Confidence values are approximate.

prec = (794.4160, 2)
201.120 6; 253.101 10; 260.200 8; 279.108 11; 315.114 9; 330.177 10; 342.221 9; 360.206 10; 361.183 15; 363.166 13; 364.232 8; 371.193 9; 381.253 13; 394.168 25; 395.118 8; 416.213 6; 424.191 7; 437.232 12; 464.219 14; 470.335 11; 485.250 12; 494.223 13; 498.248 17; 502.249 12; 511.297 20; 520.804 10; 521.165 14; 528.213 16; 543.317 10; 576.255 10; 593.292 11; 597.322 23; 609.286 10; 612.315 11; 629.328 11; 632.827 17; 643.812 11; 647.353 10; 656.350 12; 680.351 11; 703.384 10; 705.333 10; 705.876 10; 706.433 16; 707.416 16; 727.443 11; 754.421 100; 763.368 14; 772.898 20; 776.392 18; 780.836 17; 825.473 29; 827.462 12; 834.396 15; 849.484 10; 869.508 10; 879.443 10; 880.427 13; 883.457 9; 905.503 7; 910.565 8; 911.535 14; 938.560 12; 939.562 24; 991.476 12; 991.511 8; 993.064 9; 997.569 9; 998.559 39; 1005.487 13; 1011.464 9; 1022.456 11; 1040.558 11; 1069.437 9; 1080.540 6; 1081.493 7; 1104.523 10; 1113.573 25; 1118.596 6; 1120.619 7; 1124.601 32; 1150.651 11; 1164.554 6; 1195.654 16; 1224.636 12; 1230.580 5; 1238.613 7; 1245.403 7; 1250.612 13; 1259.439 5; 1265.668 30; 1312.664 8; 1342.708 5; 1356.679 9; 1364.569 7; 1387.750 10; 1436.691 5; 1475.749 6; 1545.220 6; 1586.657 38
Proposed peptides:
#1 LIHFSGVALGEAC[Carbamidomethyl]TI (confident)
Modifications: carbamidomethylation on C13 | Formula: C71H114N18O21S | Share of listed intensity explained: 20% | Bonds covered: 7 of 14 | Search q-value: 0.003 | Protein's organism: Mus musculus | Neutral mass: 1586.817 Da
Labelled peaks: {"754.421": "b7", "1124.601": "b11", "825.473": "b8", "511.297": "b4", "1195.654": "b12", "834.396": "y8", "464.219": "y4", "763.368": "y7", "938.560": "b9", "364.232": "b3"}

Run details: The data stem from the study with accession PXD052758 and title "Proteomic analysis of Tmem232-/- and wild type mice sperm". The sample under study is from Mus musculus. Experimental condition: material: sperm from caudal epididymis; time: 8 weeks old; multiplexed genotypes: Tmem232 knockout and wild type. The protein sample was treated with trypsin for digestion. MS/MS acquired on timsTOF Pro. The peak lists were processed by MaxQuant, which moves fragments of known charge to their 1+ m/z.